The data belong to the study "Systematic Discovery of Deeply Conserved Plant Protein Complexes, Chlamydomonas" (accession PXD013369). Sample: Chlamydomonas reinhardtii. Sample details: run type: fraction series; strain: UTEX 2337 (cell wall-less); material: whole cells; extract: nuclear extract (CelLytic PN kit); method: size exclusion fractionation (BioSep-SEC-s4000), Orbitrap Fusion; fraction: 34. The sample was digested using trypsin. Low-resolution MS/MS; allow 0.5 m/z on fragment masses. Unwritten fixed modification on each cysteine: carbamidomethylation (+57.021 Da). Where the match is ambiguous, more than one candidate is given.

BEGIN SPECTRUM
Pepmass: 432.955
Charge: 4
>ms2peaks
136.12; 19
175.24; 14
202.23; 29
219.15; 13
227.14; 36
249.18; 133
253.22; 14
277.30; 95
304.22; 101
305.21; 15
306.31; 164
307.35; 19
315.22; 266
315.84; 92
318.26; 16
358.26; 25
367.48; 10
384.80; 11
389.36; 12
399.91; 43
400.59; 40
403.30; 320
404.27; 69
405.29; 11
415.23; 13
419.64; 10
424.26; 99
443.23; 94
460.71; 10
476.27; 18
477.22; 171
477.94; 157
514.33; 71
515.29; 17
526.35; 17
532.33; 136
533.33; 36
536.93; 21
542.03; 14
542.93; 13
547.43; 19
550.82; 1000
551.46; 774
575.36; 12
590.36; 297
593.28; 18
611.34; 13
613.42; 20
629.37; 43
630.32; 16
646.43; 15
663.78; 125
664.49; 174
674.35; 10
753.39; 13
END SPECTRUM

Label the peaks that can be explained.
304.22,y2 +ER
403.30,y3 +V
202.23,y3^2
532.33,y4 +E
629.37,y5 +P
315.22,y5^2
477.22,b8^2
550.82,b9^2 +F
399.91,b10^3 +P
663.78,b11^2 +E
443.23,b11^3
514.33,y4-18
404.27,y3 13C
515.29,y4-18 13C
630.32,y5 13C

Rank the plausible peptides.
1. HIQGDRMDFPEVER	99%

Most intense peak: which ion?
m/z 550.82 is b9^2: the first 9 residues (HIQGDRMDF), charge 2+.

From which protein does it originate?
38 kDa ribosome-associated protein (Rap38, Q6Y682), residues 116 to 129.

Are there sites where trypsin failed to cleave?
1 skipped, after R6.